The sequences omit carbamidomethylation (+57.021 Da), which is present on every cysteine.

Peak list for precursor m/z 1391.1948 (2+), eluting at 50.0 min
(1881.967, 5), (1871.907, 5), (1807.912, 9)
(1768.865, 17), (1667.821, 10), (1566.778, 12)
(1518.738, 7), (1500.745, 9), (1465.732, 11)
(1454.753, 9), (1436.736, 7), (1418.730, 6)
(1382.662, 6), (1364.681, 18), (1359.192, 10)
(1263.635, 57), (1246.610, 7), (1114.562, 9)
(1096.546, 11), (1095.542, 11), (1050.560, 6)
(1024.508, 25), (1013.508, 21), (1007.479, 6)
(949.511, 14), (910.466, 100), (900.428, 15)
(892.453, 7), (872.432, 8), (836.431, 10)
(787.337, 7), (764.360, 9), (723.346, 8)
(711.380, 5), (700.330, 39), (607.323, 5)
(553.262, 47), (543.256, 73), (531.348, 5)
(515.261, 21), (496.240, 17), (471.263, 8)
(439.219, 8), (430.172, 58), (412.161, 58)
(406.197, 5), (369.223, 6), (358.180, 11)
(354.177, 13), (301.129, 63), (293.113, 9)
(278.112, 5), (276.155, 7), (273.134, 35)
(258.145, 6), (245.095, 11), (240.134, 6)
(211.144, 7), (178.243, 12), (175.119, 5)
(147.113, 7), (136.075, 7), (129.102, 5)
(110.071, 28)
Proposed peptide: HYELPM[Oxidation]LLTTTTTPAANPLFGGYEK
Conf.: confident
PTMs: oxidation on M6
Monoisotopic mass: 2780.3731 Da
Mass error: +0.7 ppm
Explained peaks:
y1 +K 147.113
y2 +E 276.155
y3 +Y 439.219
y4 +G 496.240
y5 +G 553.262
y6 +F 700.330
y8 +PL 910.466
y9 +N 1024.508
y10 +A 1095.542
y12 +PA 1263.635
y13 +T 1364.681
y14 +T 1465.732
y15 +T 1566.778
y16 +T 1667.821
y17 +T 1768.865
y18 +L 1881.967
b2 +HY 301.129
b3 +E 430.172
b4 +L 543.256
b6 +PM[Oxidation] 787.337
b7 +L 900.428
b8 +L 1013.508
b9 +T 1114.562
b13 1518.738
b17 1871.907
y1-H2O 129.102
y2-H2O 258.145
y8-H2O 892.453
y9-NH3 1007.479
y12-NH3 1246.610
b3-H2O 412.161
b6-CH4SO 723.346
b7-CH4SO 836.431
b8-CH4SO 949.511
b9-CH4SO 1050.560
b9-H2O 1096.546
b13-CH4SO 1454.753
b13-H2O 1500.745
b17-CH4SO 1807.912
a2 273.134
a4 515.261
a7 872.432
prec-CH4SO^2+ 1359.192
internal LP 211.144
internal PAA 240.134
internal PM[Oxidation] 245.095
internal GGY 278.112
internal YE 293.113
internal PAAN 354.177
internal LPM[Oxidation] 358.180
internal YEL 406.197
internal LPM[Oxidation]L 471.263
H immonium 110.071
Y immonium 136.075

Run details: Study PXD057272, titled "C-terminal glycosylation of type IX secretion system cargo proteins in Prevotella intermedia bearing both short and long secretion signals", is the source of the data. This sample is of Prevotella intermedia ATCC 25611 = DSM 20706 origin. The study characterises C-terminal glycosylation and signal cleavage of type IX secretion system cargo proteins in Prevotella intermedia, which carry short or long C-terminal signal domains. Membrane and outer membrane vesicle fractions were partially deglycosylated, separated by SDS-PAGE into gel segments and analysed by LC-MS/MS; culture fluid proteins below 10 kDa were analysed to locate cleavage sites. Sample details: strain: ATCC 25611; medium: brain-heart infusion and tryptic soy broth with hemin, vitamin K and cysteine; time: 24 h growth. Proteins were digested with trypsin. Acquisition was done on Orbitrap Fusion Lumos.